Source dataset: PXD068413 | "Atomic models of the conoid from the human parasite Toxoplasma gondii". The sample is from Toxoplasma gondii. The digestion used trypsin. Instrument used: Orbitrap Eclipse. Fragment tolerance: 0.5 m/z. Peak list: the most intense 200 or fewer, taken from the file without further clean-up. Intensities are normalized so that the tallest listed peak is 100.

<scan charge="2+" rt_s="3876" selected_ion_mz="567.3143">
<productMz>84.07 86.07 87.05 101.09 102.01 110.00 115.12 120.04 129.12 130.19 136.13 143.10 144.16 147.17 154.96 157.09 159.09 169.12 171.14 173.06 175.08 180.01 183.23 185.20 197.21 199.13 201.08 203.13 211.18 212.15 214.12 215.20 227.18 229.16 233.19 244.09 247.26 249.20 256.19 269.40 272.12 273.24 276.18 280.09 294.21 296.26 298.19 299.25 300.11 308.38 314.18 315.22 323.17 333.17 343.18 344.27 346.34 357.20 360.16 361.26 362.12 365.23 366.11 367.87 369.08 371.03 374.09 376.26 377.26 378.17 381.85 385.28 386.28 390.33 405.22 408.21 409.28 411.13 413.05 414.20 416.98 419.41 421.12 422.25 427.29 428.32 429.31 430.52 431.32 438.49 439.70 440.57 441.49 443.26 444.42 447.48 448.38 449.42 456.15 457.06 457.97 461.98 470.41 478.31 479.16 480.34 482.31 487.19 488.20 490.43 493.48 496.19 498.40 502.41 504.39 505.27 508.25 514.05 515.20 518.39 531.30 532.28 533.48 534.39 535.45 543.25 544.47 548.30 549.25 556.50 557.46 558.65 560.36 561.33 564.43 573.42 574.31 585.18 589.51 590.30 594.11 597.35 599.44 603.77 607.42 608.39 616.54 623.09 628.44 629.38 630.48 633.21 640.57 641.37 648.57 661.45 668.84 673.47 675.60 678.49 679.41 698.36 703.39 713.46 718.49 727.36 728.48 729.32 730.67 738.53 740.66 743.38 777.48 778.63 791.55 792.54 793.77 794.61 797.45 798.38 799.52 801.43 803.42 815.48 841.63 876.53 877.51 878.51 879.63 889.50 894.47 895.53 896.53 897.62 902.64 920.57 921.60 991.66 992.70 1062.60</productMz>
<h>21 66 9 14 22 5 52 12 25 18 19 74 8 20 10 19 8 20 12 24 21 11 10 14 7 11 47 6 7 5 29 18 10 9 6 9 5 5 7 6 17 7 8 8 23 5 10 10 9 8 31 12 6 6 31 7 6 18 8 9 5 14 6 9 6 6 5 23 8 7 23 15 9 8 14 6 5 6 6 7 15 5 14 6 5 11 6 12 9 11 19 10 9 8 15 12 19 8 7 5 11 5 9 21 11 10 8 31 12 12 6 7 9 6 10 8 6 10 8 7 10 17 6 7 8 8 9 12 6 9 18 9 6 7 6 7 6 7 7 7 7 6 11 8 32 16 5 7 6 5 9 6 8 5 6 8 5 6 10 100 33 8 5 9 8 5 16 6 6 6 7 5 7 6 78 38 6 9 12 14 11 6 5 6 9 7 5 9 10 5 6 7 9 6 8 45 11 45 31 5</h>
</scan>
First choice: AAAEIAELAFK [high, 99%]
Modified residues: none; Monoisotopic mass: 1132.6128 Da; Mass error: +1.1 ppm; Matched intensity: 33%; Cleavages seen: 10 of 10; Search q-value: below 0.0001; Species: Toxoplasma gondii; Precursor neutral mass: 1132.614 Da; Residues whose order the peaks leave open: none
Peak labels: 86.07: Imm-L/I | 115.12: a(2) | 120.04: Imm-F | 129.12: y(1)-H2O | 143.10: b(2) | 147.17: y(1) | 214.12: b(3) | 276.18: y(2)-H2O | 294.21: y(2) | 343.18: b(4) | 365.23: y(3) | 478.31: y(4) | 607.42: y(5) | 608.39: y(5) M+1 | 661.45: y(6)-NH3 | 678.49: y(6) | 679.41: y(6) M+1 | 791.55: y(7) | 792.54: y(7) M+1 | 902.64: y(8)-H2O | 920.57: y(8) | 921.60: y(8) M+1 | 991.66: y(9) | 992.70: y(9) M+1 | 1062.60: y(10)